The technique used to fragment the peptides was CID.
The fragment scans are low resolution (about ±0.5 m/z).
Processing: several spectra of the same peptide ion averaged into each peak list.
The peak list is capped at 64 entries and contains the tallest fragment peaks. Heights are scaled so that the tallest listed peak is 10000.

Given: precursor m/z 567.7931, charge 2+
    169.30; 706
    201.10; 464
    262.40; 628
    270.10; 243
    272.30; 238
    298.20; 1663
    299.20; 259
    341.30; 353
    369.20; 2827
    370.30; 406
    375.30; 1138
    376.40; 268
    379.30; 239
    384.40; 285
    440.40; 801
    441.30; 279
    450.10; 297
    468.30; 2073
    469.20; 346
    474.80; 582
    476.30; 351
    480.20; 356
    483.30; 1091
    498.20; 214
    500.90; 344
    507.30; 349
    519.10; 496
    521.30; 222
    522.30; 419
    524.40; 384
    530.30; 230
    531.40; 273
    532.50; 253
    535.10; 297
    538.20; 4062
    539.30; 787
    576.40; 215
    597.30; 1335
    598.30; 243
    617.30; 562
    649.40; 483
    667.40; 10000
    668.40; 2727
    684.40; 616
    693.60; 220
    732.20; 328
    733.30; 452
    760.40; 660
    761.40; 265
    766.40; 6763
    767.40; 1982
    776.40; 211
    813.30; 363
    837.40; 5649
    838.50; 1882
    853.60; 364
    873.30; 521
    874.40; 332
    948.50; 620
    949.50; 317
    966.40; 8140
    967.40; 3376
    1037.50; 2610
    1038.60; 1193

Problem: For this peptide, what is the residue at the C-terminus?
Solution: R, that is, arginine.

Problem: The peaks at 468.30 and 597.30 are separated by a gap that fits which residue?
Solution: The gap equals 129.00 and corresponds to glutamate (E), which has a residue mass of 129.04.

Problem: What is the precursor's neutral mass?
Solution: The expression (m/z − 1.00728) × 2 evaluates to 1133.572 Da.

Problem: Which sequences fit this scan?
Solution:
1) PAEAVEYISR: 0.99

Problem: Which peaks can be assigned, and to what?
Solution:
mz,ion
270.10,a3
298.20,b3
341.30,a4
369.20,b4
370.30,b4 13C
375.30,y3
376.40,y3 13C
468.30,b5
469.20,b5 13C
521.30,y4-17
538.20,y4
539.30,y4 13C
597.30,b6
598.30,b6 13C
649.40,y5-18
667.40,y5
668.40,y5 13C
760.40,b7
761.40,b7 13C
766.40,y6
767.40,y6 13C
837.40,y7
838.50,y7 13C
948.50,y8-18
966.40,y8
967.40,y8 13C
1037.50,y9
1038.60,y9 13C

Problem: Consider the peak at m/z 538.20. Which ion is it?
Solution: m/z 538.20: y4, the last 4 residues (YISR), charge 1+.